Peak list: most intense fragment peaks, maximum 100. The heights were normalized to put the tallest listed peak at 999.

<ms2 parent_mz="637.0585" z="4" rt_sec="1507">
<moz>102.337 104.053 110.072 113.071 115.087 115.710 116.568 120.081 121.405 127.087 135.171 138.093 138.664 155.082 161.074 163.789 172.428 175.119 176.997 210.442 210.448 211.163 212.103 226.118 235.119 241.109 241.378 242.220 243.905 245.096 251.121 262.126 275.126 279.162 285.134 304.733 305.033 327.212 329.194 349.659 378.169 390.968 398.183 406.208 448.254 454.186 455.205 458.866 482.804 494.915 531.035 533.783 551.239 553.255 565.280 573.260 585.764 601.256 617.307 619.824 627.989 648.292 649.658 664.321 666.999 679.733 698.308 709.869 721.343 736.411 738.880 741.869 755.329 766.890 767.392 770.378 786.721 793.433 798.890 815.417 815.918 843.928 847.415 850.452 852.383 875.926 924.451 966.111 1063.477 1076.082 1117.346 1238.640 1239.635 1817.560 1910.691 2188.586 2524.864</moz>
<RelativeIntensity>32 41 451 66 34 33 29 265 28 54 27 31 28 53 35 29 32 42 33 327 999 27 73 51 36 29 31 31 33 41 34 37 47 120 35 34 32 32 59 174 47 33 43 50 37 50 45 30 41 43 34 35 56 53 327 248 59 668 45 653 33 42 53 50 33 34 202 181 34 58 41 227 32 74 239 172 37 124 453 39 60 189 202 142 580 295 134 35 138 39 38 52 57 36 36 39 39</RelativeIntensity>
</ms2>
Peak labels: 175.12: y1 +R | 329.19: y3 +GP | 736.41: y8 | 793.43: y9 +G | 850.45: y10 +G | 1238.64: y14 | 619.82: y14^2 | 741.87: y16^2 +PM[+15.9949] | 494.92: y16^3 | 770.38: y17^2 +G | 798.89: y18^2 +G | 847.42: y19^2 +P | 565.28: y19^3 | 875.93: y20^2 +G | 924.45: y21^2 +P | 454.19: b4 | 601.26: b5 +F | 698.31: b6 +P | 349.66: b6^2 | 398.18: b7^2 +P | 852.38: b8 +G | 1063.48: b11 +PGG | 709.87: y16-64^2 | 766.89: y18-64^2 | 815.42: y19-64^2 | 843.93: y20-64^2 | 161.07: a2 | 573.26: a5 | 127.09: internal-PG-28 | 155.08: internal-PG | 212.10: internal-GPG | 235.12: internal-PH | 245.10: internal-PM[+15.9949] | 285.13: internal-HF | 406.21: internal-PPGPG | 104.05: imm M | 110.07: imm H | 120.08: imm F | 815.92: y19-64^2 M+1 | 1239.64: y14 M+1
Candidate sequences:
1. GMQHFPPGPGGPM[+15.9949]PGPHGGPGGPVGPR	99%
PTMs: oxidation on M13
Chemical formula: C112H165N35O30S2
Theoretical neutral mass: 2544.1903 Da
Precursor mass error: +5.7 ppm
Organism: Homo sapiens
Measured neutral mass: 2544.205 Da

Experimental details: Sample source (organism): Homo sapiens. Recorded for this sample: strain: U2OS; material: cells; extract: SUMO-modified peptides enriched; method: Q Exactive HF, fractionated; fraction: fraction 6. The proteins had been digested by trypsin. Method used for fragmentation: HCD.